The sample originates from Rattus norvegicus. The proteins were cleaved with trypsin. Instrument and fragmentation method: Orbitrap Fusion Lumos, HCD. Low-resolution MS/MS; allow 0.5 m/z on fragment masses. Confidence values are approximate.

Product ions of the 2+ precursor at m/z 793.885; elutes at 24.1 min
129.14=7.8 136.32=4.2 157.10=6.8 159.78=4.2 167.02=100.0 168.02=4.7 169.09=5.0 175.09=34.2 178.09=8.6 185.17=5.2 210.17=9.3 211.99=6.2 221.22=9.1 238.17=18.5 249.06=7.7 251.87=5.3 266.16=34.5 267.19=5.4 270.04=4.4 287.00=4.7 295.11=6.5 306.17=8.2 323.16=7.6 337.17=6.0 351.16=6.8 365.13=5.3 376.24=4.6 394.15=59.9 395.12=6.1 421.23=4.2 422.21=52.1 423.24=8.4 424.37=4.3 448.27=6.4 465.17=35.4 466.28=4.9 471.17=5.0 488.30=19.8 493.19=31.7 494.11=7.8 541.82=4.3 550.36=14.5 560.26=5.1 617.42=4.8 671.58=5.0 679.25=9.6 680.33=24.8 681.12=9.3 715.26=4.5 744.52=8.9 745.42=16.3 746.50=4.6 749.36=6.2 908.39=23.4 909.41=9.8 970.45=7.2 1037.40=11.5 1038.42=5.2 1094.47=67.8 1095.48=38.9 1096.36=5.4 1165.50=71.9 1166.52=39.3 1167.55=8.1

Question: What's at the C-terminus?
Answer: R (arginine).

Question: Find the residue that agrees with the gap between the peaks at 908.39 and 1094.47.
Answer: The gap is 186.08, which matches glutamate (E) with carbamidomethylation, residue mass 186.06.

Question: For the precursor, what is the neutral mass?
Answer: (m/z − 1.00728) × 2 = 1585.755 Da.

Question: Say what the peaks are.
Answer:
- 129.14: a2
- 175.09: y1
- 287.00: y2-NH3
- 323.16: a4
- 351.16: b4
- 394.15: a5
- 422.21: b5
- 423.24: b5 isotope
- 465.17: a6
- 471.17: y4-NH3
- 488.30: y4
- 493.19: b6
- 494.11: b6 isotope
- 550.36: b11++
- 617.42: y5
- 679.25: b7
- 744.52: y14++
- 745.42: y7
- 746.50: y7 isotope
- 908.39: y8
- 909.41: y8 isotope
- 970.45: b10
- 1094.47: y9
- 1095.48: y9 isotope
- 1165.50: y10
- 1166.52: y10 isotope

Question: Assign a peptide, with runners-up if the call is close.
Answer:
  VGGHAAE[Carbamidomethyl]YGAEALER - very likely

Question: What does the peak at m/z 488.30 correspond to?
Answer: m/z 488.30 is assigned as y4, that is, the last 4 residues (ALER), charge 1+.

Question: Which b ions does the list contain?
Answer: b4, b5, b6, b7, b10 and b11.

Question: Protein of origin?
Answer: Hemoglobin subunit alpha (HBA, P01966, Bos taurus), residues 18 to 32.